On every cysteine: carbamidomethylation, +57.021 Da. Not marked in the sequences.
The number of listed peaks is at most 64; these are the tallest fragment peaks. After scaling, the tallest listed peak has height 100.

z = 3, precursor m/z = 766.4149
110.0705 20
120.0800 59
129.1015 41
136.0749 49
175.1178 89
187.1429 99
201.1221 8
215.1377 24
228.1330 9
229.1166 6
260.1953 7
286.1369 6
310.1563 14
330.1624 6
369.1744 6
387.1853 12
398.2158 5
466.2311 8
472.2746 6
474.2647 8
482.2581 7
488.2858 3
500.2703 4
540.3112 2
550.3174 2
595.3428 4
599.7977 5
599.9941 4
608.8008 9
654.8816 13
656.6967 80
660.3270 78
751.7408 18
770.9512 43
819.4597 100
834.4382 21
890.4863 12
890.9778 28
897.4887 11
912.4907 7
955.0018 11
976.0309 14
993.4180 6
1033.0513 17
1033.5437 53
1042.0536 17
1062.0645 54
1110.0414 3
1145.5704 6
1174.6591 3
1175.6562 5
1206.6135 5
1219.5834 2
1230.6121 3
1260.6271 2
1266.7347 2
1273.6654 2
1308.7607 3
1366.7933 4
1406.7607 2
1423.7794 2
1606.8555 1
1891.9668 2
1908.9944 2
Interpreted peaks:
175.1178  y1 +R
474.2647  y4 +AID
660.3270  y6 +GE
466.2311  y8^2 +RN[+0.9840]
608.8008  y10^2 +RE
656.6967  y17^3
1042.0536  y18^2 +D
215.1377  b2 +TI
330.1624  b3 +D
387.1853  b4 +G
500.2703  b5 +I
1366.7933  b12
819.4597  b14^2 +RN[+0.9840]
912.4907  b16^2 +GE
1062.0645  b19^2 +AID
599.7977  y10-H2O^2
834.4382  y14-NH3^2
890.4863  y15-H2O^2
890.9778  y15-NH3^2
976.0309  y17-NH3^2
1033.0513  y18-H2O^2
1033.5437  y18-NH3^2
369.1744  b4-H2O
482.2581  b5-H2O
595.3428  b6-H2O
187.1429  a2
472.2746  a5
201.1221  int ID-CO
229.1166  int ID
286.1369  int IDG
Plausible peptides:
1. TIDGILLLIERERN[+0.9840]GEAIDR - high
Mods: deamidation on N14; Chemical formula: C98H169N29O34; Matched intensity: 69%; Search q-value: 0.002; Protein match: Cullin-4B (CUL4B, Q13620); Location: 346-365; Residues whose order the peaks leave open: T1-I2, L6-E10, R11-E12, R13-N14, G15-E16, A17-D19

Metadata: The sample comes from Homo sapiens. Digestion: trypsin. MS/MS fragmentation: HCD.